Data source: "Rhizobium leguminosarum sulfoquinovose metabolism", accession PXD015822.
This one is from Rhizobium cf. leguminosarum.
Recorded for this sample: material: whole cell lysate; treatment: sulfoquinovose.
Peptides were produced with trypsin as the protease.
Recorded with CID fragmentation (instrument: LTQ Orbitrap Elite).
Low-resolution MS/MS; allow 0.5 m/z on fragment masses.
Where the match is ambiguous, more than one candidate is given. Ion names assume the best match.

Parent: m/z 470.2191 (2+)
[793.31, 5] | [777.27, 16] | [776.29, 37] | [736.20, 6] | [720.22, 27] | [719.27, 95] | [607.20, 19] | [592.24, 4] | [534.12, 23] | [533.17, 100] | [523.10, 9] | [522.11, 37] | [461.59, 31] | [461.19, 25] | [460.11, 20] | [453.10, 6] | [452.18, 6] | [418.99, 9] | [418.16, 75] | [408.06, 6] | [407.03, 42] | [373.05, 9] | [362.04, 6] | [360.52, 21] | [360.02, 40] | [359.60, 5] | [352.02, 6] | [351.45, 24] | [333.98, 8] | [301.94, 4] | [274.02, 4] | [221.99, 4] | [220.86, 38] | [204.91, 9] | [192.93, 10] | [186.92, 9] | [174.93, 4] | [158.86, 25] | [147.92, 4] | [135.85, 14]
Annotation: 174.93 y1; 192.93 a2; 220.86 b2; 274.02 y2; 360.02 y6^2; 407.03 b3; 408.06 b3 M+1; 418.16 y4; 418.99 y4 M+1; 461.59 precursor-H2O^2; 522.11 b4; 523.10 b4 M+1; 533.17 y5; 534.12 y5 M+1; 719.27 y6; 720.22 y6 M+1; 776.29 y7; 777.27 y7 M+1
Sequence: YGWN(deam)GSVR
Certainty: near certain
Alternatives: -
Elemental formula: C42H58N12O13; Explained intensity: 72%; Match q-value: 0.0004; Order taken from the database: G5-S6